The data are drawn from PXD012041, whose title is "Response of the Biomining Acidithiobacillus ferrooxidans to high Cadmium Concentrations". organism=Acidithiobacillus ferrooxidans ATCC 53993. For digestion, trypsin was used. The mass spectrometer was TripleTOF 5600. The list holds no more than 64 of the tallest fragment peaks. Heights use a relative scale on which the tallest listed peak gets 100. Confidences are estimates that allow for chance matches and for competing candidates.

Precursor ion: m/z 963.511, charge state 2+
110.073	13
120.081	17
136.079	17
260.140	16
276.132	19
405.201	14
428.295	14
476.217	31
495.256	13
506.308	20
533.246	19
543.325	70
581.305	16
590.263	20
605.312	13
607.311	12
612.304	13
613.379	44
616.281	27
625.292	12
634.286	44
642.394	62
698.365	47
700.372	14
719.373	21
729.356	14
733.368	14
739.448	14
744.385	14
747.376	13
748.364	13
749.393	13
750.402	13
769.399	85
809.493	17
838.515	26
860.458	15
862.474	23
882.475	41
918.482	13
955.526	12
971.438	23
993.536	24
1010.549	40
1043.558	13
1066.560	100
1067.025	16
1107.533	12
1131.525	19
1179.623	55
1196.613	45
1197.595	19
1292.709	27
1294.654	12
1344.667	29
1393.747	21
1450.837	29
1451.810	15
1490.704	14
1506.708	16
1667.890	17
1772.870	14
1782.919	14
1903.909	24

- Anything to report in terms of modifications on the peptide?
  Yes, specifically an iTRAQ 4-plex tag on the N-terminus.

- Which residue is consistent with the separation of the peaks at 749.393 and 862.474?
  A gap of 113.081 fits leucine or isoleucine (L/I), residue mass 113.084.

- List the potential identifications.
  [iTRAQ4plex]-DTDGTLLGFIGADFALR [0.99]

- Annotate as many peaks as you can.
  506.308  y4
749.393  y7
862.474  y8
1066.560  y10
1450.837  y14
260.140  b1
476.217  b3
533.246  b4
634.286  b5
747.376  b6
860.458  b7
616.281  b5-H2O
729.356  b6-H2O
719.373  a6
120.081  immonium F

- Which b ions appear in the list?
  b1, b3, b4, b5, b6 and b7.

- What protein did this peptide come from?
  Uncharacterized protein (DN052_07885, A0A2W1K320), residues 153 to 169.